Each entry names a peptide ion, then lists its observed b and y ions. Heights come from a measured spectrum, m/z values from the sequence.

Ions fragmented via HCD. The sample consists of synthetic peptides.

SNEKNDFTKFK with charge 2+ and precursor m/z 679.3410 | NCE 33
147.113 [60](y1) 202.082 [74](b2) 294.181 [100](y2) 331.125 [37](b3) 422.276 [27](y3) 514.282 [24](y8^2) 523.324 [10](y4) 573.263 [11](b5) 578.803 [17](y9^2) 606.288 [30](b10^2)
635.825 [22](y10^2) 670.392 [33](y5) 688.290 [27](b6) 785.419 [25](y6) 835.358 [12](b7) 899.462 [77](y7) 936.406 [16](b8) 1027.557 [48](y8) 1064.501 [16](b9) 1156.600 [21](y9)

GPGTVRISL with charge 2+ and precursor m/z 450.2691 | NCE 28
132.102 [6](y1) 155.081 [23](b2) 212.103 [8](b3) 219.134 [10](y2) 284.664 [1](b6^2) 313.151 [5](b4) 341.206 [1](b7^2) 384.722 [7](b8^2) 412.219 [1](b5) 421.758 [37](y8^2)
488.319 [11](y4) 568.320 [6](b6) 587.388 [28](y5) 681.404 [7](b7) 688.435 [19](y6) 745.457 [100](y7) 768.436 [6](b8)

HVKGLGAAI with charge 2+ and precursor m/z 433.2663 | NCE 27
132.102 [48](y1) 203.139 [54](y2) 237.135 [32](b2) 268.171 [2](b5^2) 274.176 [2](y3) 296.682 [3](b6^2) 332.200 [51](b7^2) 365.230 [4](b3) 367.719 [100](b8^2) 422.251 [3](b4)
501.303 [2](y6) 535.335 [10](b5) 592.357 [10](b6) 629.398 [28](y7) 663.394 [57](b7) 728.466 [17](y8) 734.431 [53](b8)

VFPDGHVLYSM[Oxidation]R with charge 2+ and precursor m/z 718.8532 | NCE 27
175.119 [1](y1) 247.144 [6](b2) 409.186 [2](y3) 461.234 [1](y7^2) 489.745 [7](y8^2) 547.258 [1](y9^2) 572.250 [5](y4) 595.785 [100](y10^2) 653.304 [3](b6) 669.319 [15](y11^2)
685.334 [8](y5) 752.373 [3](b7) 784.402 [4](y6) 865.457 [1](b8) 921.461 [1](y7) 978.483 [3](y8) 1093.510 [3](y9) 1190.562 [15](y10)

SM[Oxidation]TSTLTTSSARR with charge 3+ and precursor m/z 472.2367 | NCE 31
175.119 [6](y1) 235.075 [14](b2) 288.664 [1](y5^2) 336.122 [2](b3) 339.188 [1](y6^2) 389.712 [6](y7^2) 446.254 [7](y8^2) 489.289 [1](y4) 496.778 [16](y9^2) 540.294 [37](y10^2)
576.321 [2](y5) 590.818 [100](y11^2) 620.796 [1](b12^2) 664.335 [3](y12^2) 677.369 [1](y6) 778.417 [2](y7)

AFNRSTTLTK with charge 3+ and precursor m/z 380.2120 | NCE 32
147.113 [100](y1) 219.113 [14](b2) 231.650 [1](y4^2) 245.132 [2](b4^2) 248.160 [95](y2) 361.245 [17](y3) 403.740 [3](y7^2) 460.762 [90](y8^2) 462.292 [14](y4) 489.257 [6](b4)
534.296 [55](y9^2) 563.340 [5](y5) 576.289 [3](b5) 650.372 [8](y6) 677.337 [3](b6) 778.384 [4](b7) 806.473 [2](y7)

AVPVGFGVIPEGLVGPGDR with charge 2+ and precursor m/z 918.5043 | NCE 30
171.113 [3](b2) 175.119 [4](y1) 268.166 [7](b3) 367.234 [2](b4) 424.255 [4](b5) 444.220 [3](y4) 498.759 [2](y10^2) 501.242 [12](y5) 555.301 [2](y11^2) 571.324 [6](b6)
600.310 [4](y6) 628.345 [7](b7) 713.394 [1](y7) 727.414 [8](b8) 735.391 [2](y15^2) 770.416 [6](y8) 833.452 [35](y17^2) 840.498 [5](b9) 882.986 [1](y18^2) 899.458 [3](y9)
996.511 [100](y10) 1109.595 [31](y11) 1208.663 [6](y12) 1265.685 [26](y13) 1412.753 [9](y14) 1469.775 [20](y15) 1568.843 [2](y16) 1665.896 [3](y17)

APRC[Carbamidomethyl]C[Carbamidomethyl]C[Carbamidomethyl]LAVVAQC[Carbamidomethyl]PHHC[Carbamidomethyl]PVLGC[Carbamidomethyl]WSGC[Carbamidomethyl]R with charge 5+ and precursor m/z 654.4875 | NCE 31
169.097 [3](b2) 175.119 [19](y1) 323.133 [3](b5^2) 333.145 [3](y5^2) 392.171 [39](y3) 403.149 [25](b6^2) 413.160 [8](y6^2) 459.691 [43](b7^2) 479.203 [100](y4) 495.209 [44](b8^2)
544.744 [33](b9^2) 594.267 [22](b15^3) 594.278 [22](b10^2) 596.273 [3](y10^2) 629.796 [18](b11^2) 645.260 [4](b5) 665.282 [75](y5) 693.297 [17](b17^3) 693.826 [3](b12^2) 694.627 [4](y17^3)
727.650 [8](y18^3) 744.818 [3](y12^2) 758.671 [16](b19^3) 825.313 [19](y6) 861.874 [9](y14^2) 882.335 [75](y7) 918.374 [12](b7) 959.426 [4](b16^2) 989.411 [29](b8) 995.419 [34](y8)
1039.442 [9](b17^2) 1041.437 [20](y17^2) 1088.480 [16](b9) 1090.972 [4](y18^2) 1191.540 [8](y10) 1258.585 [3](b11)

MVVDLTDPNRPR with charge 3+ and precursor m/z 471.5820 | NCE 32
175.119 [26](y1) 231.116 [13](b2) 272.172 [13](y2) 320.188 [100](y5^2) 428.225 [5](y7^2) 484.767 [37](y8^2) 542.281 [19](y9^2) 558.296 [8](b5) 591.815 [56](y10^2) 639.369 [16](y5)
641.349 [17](y11^2) 855.443 [5](y7)

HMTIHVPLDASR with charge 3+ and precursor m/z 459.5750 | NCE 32
175.119 [5](y1) 262.151 [1](y2) 269.107 [10](b2) 281.153 [1](y5^2) 310.652 [74](b5^2) 329.680 [41](y6^2) 333.188 [23](y3) 360.187 [4](b6^2) 370.154 [8](b3) 379.214 [1](y7^2)
408.713 [1](b7^2) 447.743 [1](y8^2) 448.215 [28](y4) 483.238 [38](b4) 504.285 [1](y9^2) 522.768 [1](b9^2) 554.809 [1](y10^2) 558.287 [1](b10^2) 561.299 [22](y5) 620.297 [26](b5)
658.352 [100](y6) 719.366 [4](b6) 757.420 [4](y7) 894.479 [1](y8)

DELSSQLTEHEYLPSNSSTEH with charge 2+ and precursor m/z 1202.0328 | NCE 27
156.077 [29](y1) 245.077 [4](b2) 285.119 [7](y2) 358.161 [5](b3) 386.167 [8](y3) 445.193 [4](b4) 473.199 [7](y4) 560.231 [8](y5) 660.284 [4](b6) 674.274 [5](y6)
761.306 [5](y7) 773.357 [7](b13^2) 773.368 [7](b7) 858.359 [100](y8) 872.395 [3](y15^2) 874.415 [3](b8) 936.424 [3](y16^2) 971.443 [17](y9) 979.940 [8](y17^2) 1003.458 [2](b9)
1023.456 [8](y18^2) 1079.998 [10](y19^2) 1124.498 [2](b20^2) 1134.506 [9](y10) 1140.517 [7](b10) 1144.519 [8](y20^2) 1263.549 [5](y11) 1269.559 [8](b11) 1400.608 [5](y12) 1432.623 [7](b12)
1545.707 [10](b13)